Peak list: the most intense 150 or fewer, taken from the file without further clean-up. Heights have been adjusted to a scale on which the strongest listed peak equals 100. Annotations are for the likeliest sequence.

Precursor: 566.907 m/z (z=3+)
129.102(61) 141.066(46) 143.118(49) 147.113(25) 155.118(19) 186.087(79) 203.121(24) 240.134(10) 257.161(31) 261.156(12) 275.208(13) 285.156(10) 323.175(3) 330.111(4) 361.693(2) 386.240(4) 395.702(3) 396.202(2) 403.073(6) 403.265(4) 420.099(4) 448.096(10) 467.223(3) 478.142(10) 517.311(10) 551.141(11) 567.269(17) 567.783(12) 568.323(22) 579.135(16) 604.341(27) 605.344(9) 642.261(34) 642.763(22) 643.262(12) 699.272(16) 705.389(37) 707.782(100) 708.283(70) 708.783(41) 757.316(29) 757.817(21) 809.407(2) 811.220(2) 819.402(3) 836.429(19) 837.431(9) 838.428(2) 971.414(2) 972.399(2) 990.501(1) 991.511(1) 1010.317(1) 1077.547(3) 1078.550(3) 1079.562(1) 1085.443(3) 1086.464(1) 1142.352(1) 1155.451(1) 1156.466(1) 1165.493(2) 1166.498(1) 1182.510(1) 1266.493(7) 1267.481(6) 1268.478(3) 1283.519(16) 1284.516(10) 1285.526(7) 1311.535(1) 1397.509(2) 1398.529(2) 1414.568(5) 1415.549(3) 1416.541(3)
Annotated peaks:
* 147.113 = y1 +K
* 275.208 = y2 +K
* 403.265 = y3 +Q
* 517.311 = y4 +N
* 604.341 = y5 +S
* 705.389 = y6 +T
* 1283.519 = y11
* 642.261 = y11++
* 1414.568 = y12 +M
* 707.782 = y12++
* 757.316 = y13++ +V
* 186.087 = b3 +GGA
* 285.156 = b4 +V
* 129.102 = y1-H2O
* 386.240 = y3-NH3
* 1266.493 = y11-NH3
* 699.272 = y12-NH3++
* 257.161 = a4
* 605.344 = y5 isotope
* 642.763 = y11++ isotope
* 643.262 = y11++ 2nd isotope
* 708.283 = y12++ isotope
* 708.783 = y12++ 2nd isotope
* 757.817 = y13++ isotope
* 1284.516 = y11 isotope
* 1285.526 = y11 2nd isotope
Putative peptide: GGAVMCE[-18.0106]NCM[+15.9949]TSNQKK
ID confidence: 75%
Observed mass: 1697.699 Da

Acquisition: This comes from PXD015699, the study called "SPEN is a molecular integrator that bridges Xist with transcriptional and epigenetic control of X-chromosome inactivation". Sample origin: Mus musculus. Sample details: material: nuclear extract; extract: GFP-trap immunoprecipitate. The digestion used trypsin. MS2 spectra: HCD, acquired on Q Exactive HF-X.